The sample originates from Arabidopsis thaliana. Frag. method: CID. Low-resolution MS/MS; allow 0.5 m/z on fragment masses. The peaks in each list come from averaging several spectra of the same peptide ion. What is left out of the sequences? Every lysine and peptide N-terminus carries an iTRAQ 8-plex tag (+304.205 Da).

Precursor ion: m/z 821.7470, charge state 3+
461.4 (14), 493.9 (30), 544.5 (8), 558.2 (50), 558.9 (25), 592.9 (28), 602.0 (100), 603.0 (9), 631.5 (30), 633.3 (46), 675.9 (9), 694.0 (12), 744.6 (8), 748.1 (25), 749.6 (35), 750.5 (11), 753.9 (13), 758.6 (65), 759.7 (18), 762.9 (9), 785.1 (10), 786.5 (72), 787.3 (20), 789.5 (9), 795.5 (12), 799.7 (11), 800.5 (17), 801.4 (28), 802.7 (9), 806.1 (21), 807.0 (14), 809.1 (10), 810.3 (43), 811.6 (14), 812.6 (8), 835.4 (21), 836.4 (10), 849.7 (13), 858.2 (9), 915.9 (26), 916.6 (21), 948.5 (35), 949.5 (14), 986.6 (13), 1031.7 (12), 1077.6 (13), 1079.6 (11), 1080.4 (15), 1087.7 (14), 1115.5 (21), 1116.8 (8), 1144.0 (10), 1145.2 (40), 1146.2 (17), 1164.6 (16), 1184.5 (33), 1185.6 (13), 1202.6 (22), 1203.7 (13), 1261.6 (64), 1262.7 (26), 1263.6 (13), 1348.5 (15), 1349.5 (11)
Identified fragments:
  602.0 b8^2+
  758.6 b11^2+
  1261.6 y11
  558.2 b7^2+ or b2
  633.3 y5
  1145.2 b18^2+
  749.6 b11-H2O^2+
  948.5 y8
  1184.5 b8-H2O
  493.9 b6^2+
  631.5 y11^2+
  1262.7 y11 13C
  1202.6 b8
  835.4 y7
  1115.5 b7
  806.1 b12-H2O^2+
  1164.6 y10
  1348.5 y12
  1087.7 b17^2+
  949.5 y8 13C
  461.4 b1
  1077.6 y9
  986.6 b6
  1203.7 b8 13C
  694.0 b10^2+
  1349.5 y12 13C
  836.4 y7 13C
Candidate: RPNISNESPSELSDTELDR 0.99
Monoisotopic mass: 2462.2192 Da
Matched intensity: 56%
Bond coverage: 11 of 18
Protein's organism: Arabidopsis thaliana
Order not shown by the fragments: P2-N6, S13-D14, T15-L17